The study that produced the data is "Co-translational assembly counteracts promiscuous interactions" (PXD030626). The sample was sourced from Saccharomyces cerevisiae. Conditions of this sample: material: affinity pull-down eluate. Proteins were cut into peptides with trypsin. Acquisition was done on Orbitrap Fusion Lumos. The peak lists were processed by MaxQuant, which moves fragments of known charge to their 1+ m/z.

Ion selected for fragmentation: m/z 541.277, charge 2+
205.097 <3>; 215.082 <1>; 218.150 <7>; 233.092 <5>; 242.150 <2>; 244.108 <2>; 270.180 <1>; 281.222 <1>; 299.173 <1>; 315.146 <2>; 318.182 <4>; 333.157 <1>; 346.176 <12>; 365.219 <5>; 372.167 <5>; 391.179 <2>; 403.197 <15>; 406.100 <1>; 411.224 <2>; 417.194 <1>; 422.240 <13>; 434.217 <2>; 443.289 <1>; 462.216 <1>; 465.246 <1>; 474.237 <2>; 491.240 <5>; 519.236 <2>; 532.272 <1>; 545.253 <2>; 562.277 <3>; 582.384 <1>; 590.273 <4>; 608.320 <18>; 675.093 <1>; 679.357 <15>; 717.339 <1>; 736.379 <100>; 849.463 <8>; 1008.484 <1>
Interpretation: [+27.9949]-GFLGAWGFAK
Match confidence: 90%
Mods: formylation on the N-terminus
Elemental formula: C54H72N12O12
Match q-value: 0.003
From protein: Coatomer subunit zeta (RET3, P53600)
Protein positions: 169-178
Organism: Saccharomyces cerevisiae
Neutral mass: 1080.539 Da
Stretches of unproven order: G1-F2, A9-K10
Matched peaks: a2 205.097; b2-H2O 215.082; y2 218.150; b2 233.092; internal LGA 242.150; internal WG 244.108; internal GAW 315.146; a3 318.182; b3 346.176; y3 365.219; internal GAWG 372.167; internal WGF 391.179; b4 403.197; y4 422.240; internal AWGF 462.216; b5 474.237; parent-H2O++ 532.272; y5 608.320; y6 679.357; b7 717.339; y7 736.379; y8 849.463